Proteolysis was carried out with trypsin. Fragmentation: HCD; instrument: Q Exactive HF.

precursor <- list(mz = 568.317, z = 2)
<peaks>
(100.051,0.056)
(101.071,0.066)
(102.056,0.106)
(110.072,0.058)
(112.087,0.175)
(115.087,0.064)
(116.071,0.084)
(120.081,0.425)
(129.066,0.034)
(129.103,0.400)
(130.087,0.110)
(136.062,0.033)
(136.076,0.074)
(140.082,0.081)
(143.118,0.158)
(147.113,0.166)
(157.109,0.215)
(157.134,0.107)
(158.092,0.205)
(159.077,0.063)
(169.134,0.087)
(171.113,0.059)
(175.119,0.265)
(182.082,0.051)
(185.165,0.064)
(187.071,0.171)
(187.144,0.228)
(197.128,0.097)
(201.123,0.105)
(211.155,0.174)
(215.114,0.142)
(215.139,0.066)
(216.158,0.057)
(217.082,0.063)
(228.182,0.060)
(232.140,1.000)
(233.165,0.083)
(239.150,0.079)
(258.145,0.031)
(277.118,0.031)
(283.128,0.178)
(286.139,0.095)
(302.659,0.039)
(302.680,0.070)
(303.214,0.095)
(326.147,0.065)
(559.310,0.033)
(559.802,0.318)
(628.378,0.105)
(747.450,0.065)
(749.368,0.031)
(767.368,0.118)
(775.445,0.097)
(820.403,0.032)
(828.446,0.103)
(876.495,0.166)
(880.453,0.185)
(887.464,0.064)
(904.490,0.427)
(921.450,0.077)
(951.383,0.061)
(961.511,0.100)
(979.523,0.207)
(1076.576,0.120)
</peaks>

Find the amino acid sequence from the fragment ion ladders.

The neutral mass calculated from the precursor m/z 568.317 and charge 2+ is 1134.619 Da.

The y-ion series, read from the C-terminus, with a start of 19.018 (water plus a proton):
y1 175.119: +156.101 = R
y2 232.140: +57.021 = G
y ion 767.368: +535.228 = a gap, left open
y ion 880.453: +113.085 = L/I
y ion 979.523: +99.070 = V
Whole peptide (MH+) minus the last y ion: 156.10 = R

Beginning at a proton (1.007), read the b ions from the N-terminus:
b ion 628.378: +627.371 = a gap, left open
b ion 775.445: +147.067 = F
b ion 904.490: +129.045 = E
b ion 961.511: +57.021 = G
Mass difference, last b ion to MH+ minus H2O: 156.11 = R

b 628.378 plus y 767.368 differs from the neutral mass plus two protons by 259.11 = a gap that may be C + R, or M + Q (this step gives no order)

Result: RVL[259.11 Da]FEGR, incomplete where a mass is shown. L stands for leucine or isoleucine, which have the same mass.

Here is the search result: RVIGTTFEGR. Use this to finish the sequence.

GTT accounts for the 259.11 gap (calc. 259.117).
The peptide's calculated mass is 1134.615 Da.

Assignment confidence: 99%
Peaks accounted for: Imm-E (102.056), Imm-R-NH3 (112.087), Imm-F (120.081), int. IG-CO (143.118), y1-H2O (157.109), y1-NH3 (158.092), int. GT (159.077), int. IG (171.113), y1 (175.119), int. EG (187.071), y2-NH3 (215.114), a2 (228.182), y2 (232.140), b2-NH3 (239.150), int. FE (277.118), precursor-H2O²⁺ (559.310), precursor-NH3²⁺ (559.802), b6 (628.378), a7 (747.450), y7 (767.368), b7 (775.445), a8 (876.495), y8 (880.453), b8-NH3 (887.464), b8 (904.490), b9 (961.511), y9 (979.523)